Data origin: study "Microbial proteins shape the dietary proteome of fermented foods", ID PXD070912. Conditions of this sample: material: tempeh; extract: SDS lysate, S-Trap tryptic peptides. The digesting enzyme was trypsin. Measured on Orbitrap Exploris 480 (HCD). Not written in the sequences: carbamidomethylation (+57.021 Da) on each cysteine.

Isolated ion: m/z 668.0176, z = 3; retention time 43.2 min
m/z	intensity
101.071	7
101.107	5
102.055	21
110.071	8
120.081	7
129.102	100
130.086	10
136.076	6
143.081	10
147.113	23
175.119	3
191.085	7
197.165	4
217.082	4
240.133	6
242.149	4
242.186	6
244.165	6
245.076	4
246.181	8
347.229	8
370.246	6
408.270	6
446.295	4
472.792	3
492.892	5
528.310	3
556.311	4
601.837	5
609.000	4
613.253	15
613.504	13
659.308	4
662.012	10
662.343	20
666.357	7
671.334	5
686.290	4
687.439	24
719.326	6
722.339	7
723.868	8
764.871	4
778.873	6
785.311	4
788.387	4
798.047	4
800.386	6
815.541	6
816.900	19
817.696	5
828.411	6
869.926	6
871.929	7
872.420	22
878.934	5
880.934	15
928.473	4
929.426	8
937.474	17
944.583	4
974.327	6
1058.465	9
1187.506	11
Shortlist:
* KLQGEN[Deamidated]EEEEKGAIVTVK	near certain
Elemental formula: C85H144N22O33; Theoretical neutral mass: 2001.0266 Da; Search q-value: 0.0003; Neutral mass: 2001.031 Da; Residues whose order the peaks leave open: G12-A13
Matched peaks:
* 129.102 = y1-H2O
* 687.439 = y7
* 147.113 = y1
* 872.420 = y16-NH3²⁺
* 102.055 = imm. E
* 662.343 = parent-NH3³⁺
* 816.900 = y15²⁺
* 937.474 = y17²⁺
* 880.934 = y16²⁺
* 1187.506 = b10
* 662.012 = parent-H2O³⁺
* 130.086 = y1-NH3
* 1058.465 = b9
* 347.229 = y3
* 246.181 = y2
* 929.426 = b8
* 723.868 = y13²⁺
* 871.929 = y16-H2O²⁺
* 101.071 = imm. Q
* 666.357 = y12²⁺
* 722.339 = b13²⁺
* 370.246 = b3
* 869.926 = b16-H2O²⁺
* 800.386 = b7
* 815.541 = y8
* 828.411 = b15²⁺
* 242.186 = b2
* 778.873 = b14²⁺
* 408.270 = y8²⁺
* 671.334 = b6
* 601.837 = y11²⁺
* 878.934 = b16²⁺
* 101.107 = a1
* 242.149 = int. LQ
* 245.076 = int. EN[Deamidated]
* 928.473 = b17²⁺
* 446.295 = y4
* 556.311 = b5
* 217.082 = int. EN[Deamidated]-CO
* 788.387 = y14²⁺
* 944.583 = y9
* 528.310 = y10-H2O²⁺
* 472.792 = y9²⁺